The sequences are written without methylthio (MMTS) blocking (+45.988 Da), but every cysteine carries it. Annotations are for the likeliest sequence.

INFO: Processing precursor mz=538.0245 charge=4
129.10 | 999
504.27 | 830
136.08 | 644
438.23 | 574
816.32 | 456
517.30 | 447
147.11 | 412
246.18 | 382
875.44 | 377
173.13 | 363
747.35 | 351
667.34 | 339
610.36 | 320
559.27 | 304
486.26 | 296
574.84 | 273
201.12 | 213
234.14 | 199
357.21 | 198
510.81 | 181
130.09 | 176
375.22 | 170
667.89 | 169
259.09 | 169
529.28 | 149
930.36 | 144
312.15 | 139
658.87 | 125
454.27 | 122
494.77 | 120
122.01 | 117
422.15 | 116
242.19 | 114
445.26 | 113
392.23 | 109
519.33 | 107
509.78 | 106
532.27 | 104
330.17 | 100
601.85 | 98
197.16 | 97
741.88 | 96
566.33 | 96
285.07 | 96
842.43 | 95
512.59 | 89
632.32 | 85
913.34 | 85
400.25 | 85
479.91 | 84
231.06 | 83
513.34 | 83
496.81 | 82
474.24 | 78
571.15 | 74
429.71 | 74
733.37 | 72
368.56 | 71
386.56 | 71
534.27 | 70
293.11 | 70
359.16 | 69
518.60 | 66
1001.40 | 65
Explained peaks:
147.11,y1
246.18,y2
375.22,y3
504.27,y4
816.32,y6
930.36,y7
1001.40,y8
242.19,b2
400.25,b4
513.34,b5
454.27,b8++
510.81,b9++
574.84,b10++
610.36,b11++
445.26,b12+++
741.88,b13++
129.10,y1-H2O
130.09,y1-NH3
357.21,y3-H2O
486.26,y4-H2O
913.34,y7-NH3
566.33,b10-NH3++
601.85,b11-NH3++
658.87,b12-NH3++
733.37,b13-NH3++
259.09,internal EE
293.11,internal YE
422.15,internal YEE
571.15,internal CYEE
136.08,imm(Y)
Call: KLTGIKHELQANCYEEVK
Probability: 0.99
Also possible: none found
Calculated mass: 2148.0707 Da | Bond coverage: 13 of 17 | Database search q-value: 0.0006 | Source protein: Cofilin-1 (CFL1, P23528) | Stretches of unproven order: K1-L2, T3-G4, K6-E8

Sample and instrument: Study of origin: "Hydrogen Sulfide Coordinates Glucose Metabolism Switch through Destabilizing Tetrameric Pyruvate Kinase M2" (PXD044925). organism=Homo sapiens. Conditions of this sample: strain: MDA-MB-231; material: cell lysate; treatment: sodium hydrosulfide (NaHS); dose: 100 nM for 30 min; extract: anti-PKM2 immunoprecipitation. Protease: trypsin. The method of fragmentation was HCD.